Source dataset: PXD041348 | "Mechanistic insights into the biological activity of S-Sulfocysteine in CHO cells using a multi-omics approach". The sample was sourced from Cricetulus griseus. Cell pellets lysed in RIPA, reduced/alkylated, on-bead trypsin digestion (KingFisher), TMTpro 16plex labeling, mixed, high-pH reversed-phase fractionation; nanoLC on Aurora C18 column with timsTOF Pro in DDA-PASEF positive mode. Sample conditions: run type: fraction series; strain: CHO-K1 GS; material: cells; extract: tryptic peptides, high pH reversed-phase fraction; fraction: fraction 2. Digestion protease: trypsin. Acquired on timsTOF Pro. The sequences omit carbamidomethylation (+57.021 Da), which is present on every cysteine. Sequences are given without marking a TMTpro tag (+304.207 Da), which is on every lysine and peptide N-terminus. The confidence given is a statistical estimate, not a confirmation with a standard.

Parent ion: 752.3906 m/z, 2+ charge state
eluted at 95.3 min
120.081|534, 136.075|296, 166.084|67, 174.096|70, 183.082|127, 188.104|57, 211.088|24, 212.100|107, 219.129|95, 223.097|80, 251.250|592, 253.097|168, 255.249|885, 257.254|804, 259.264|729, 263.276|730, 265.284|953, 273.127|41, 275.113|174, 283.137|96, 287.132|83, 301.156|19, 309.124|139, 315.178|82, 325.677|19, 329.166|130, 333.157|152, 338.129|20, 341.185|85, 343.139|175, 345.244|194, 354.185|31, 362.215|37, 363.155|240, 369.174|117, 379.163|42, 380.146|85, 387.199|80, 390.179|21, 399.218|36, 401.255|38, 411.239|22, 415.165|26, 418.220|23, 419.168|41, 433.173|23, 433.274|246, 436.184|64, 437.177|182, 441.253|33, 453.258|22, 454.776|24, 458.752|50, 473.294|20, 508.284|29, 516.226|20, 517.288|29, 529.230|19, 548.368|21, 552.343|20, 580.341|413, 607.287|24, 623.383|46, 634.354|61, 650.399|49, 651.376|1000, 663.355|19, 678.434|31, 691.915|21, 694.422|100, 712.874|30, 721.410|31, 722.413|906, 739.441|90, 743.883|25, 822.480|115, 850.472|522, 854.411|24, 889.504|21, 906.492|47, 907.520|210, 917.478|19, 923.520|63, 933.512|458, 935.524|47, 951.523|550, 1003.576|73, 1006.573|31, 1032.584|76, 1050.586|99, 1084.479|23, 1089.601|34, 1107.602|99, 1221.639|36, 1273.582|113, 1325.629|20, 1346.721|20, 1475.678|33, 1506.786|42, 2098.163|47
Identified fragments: 120.081 is immonium F | 136.075 is immonium Y | 379.163 is y3-H2O | 380.146 is y3-NH3 | 433.274 is b1 | 436.184 is y4-H2O | 552.343 is a2 | 580.341 is b2 | 623.383 is a3 | 634.354 is b3-NH3 | 651.376 is b3 | 694.422 is a4 | 722.413 is b4 | 743.883 is precursor-NH3++ | 822.480 is a5 | 850.472 is b5 | 923.520 is a6 | 933.512 is b6-H2O | 951.523 is b6 | 1032.584 is b7-H2O | 1050.586 is b7 | 1089.601 is b8-H2O | 1107.602 is b8 | 1221.639 is b9
Putative peptide: QFAAQTVGNTY [high]
Share of listed intensity explained: 39%
Bond coverage: 9 of 10
Precursor neutral mass: 1502.767 Da